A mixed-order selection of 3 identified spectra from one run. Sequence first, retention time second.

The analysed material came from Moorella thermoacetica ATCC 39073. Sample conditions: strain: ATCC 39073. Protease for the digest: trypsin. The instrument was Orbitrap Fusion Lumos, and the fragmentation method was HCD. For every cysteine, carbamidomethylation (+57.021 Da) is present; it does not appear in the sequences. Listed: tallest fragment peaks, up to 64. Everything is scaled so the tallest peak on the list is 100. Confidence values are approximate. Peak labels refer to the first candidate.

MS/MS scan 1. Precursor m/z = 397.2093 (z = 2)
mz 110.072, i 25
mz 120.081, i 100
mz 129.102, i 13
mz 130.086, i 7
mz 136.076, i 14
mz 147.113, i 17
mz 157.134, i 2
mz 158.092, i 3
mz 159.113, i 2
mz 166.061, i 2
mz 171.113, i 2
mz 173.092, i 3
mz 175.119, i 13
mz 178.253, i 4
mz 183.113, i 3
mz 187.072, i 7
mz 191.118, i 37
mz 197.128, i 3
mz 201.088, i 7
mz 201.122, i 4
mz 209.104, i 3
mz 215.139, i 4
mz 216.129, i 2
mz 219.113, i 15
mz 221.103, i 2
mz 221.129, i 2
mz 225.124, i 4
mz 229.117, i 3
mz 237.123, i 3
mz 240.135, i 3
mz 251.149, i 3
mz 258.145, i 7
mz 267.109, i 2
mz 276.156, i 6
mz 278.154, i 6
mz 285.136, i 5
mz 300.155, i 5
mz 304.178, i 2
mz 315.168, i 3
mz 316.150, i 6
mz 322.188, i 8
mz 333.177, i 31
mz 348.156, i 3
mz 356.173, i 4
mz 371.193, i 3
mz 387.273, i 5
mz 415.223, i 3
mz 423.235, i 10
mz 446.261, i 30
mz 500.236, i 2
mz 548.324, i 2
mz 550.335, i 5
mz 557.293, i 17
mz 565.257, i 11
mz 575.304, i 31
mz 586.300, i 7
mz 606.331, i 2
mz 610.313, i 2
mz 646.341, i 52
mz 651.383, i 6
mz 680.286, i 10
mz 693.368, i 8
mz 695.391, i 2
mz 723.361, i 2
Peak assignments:
147.113 → y(1)+ +K
276.156 → y(2)+ +E
333.177 → y(3)+ +G
446.261 → y(4)+ +L
575.304 → y(5)+ +E
646.341 → y(6)+ +A
219.113 → b(2)+ +FA
348.156 → b(3)+ +E
129.102 → y(1)-H2O+
130.086 → y(1)-NH3+
258.145 → y(2)-H2O+
315.168 → y(3)-H2O+
316.150 → y(3)-NH3+
557.293 → y(5)-H2O+
191.118 → a(2)+
171.113 → internal LG
173.092 → internal AE-CO
187.072 → internal GE
201.088 → internal AE
300.155 → internal ELG
371.193 → internal AELG
120.081 → immonium F
Best candidate: FAELGEK [confident]
Likely also present: FHALHEQHYTFR [z=4] - y(1)+ 175.119, b(2)+ 285.136, y(2)+ 322.188, b(3)+ 356.173, y(3)+ 423.235, y(4)+ 586.300, y(5)+ 723.361
Eluted at 23.7 min

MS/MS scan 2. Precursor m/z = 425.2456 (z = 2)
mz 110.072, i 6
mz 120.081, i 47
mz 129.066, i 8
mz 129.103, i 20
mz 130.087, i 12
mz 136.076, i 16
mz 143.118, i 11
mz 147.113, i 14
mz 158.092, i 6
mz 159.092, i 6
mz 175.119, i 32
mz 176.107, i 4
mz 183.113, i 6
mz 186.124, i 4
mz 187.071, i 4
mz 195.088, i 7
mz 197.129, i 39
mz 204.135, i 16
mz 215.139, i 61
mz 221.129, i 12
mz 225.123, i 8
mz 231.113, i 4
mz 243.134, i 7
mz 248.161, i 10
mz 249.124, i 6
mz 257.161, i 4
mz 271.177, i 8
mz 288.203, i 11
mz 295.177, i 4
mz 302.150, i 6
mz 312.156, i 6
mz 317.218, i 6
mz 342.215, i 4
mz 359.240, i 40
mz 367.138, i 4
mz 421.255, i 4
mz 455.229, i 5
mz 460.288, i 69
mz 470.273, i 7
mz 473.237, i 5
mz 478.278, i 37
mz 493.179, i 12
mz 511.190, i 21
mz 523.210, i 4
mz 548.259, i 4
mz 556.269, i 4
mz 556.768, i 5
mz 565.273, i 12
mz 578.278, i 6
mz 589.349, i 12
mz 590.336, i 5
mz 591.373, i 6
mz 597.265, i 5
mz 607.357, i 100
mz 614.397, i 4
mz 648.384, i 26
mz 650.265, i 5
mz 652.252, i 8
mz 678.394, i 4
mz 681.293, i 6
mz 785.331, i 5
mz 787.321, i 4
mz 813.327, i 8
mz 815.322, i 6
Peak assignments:
175.119 → y(1)+ +R
288.203 → y(2)+ +L
359.240 → y(3)+ +A
460.288 → y(4)+ +T
607.357 → y(5)+ +F
243.134 → b(2)+ +EI
158.092 → y(1)-NH3+
271.177 → y(2)-NH3+
342.215 → y(3)-NH3+
589.349 → y(5)-H2O+
590.336 → y(5)-NH3+
295.177 → y(5)-H2O++
225.123 → b(2)-H2O+
473.237 → b(4)-H2O+
215.139 → a(2)+
221.129 → internal FT-CO
231.113 → internal FT-H2O
249.124 → internal FT
120.081 → immonium F
Best candidate: EIFTALR [confident]
Eluted at 49.9 min

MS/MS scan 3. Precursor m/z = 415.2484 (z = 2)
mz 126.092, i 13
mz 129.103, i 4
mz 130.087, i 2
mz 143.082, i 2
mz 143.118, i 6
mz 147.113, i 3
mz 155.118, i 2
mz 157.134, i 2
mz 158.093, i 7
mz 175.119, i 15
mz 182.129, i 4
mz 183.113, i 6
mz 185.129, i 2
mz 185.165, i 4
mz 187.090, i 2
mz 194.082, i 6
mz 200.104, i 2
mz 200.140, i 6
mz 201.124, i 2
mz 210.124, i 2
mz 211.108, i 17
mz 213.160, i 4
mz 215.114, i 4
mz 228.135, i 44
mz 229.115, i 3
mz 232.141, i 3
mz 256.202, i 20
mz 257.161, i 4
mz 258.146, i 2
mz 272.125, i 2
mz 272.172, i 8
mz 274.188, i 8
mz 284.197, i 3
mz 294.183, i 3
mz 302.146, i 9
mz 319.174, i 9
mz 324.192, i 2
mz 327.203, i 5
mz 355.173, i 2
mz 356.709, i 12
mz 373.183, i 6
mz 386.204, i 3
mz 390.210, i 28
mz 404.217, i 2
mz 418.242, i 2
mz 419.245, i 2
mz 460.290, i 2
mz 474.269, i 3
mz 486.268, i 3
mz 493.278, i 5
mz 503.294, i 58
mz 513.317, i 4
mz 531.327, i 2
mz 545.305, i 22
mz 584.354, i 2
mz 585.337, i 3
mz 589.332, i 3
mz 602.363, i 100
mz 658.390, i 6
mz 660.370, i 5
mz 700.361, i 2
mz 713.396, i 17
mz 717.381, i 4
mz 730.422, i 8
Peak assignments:
175.119 → y(1)+ +R
232.141 → y(2)+ +G
319.174 → y(3)+ +S
390.210 → y(4)+ +A
503.294 → y(5)+ +L
602.363 → y(6)+ +V
730.422 → y(7)+ +Q
228.135 → b(2)+ +VQ
327.203 → b(3)+ +V
158.093 → y(1)-NH3+
215.114 → y(2)-NH3+
302.146 → y(3)-NH3+
373.183 → y(4)-NH3+
486.268 → y(5)-NH3+
584.354 → y(6)-H2O+
585.337 → y(6)-NH3+
713.396 → y(7)-NH3+
356.709 → y(7)-H2O++
210.124 → b(2)-H2O+
211.108 → b(2)-NH3+
200.140 → a(2)+
157.134 → internal LA-CO
185.129 → internal LA
185.165 → internal VL-CO
213.160 → internal VL
284.197 → internal VLA
Best candidate: VQVLASGR [confident]
Eluted at 17.5 min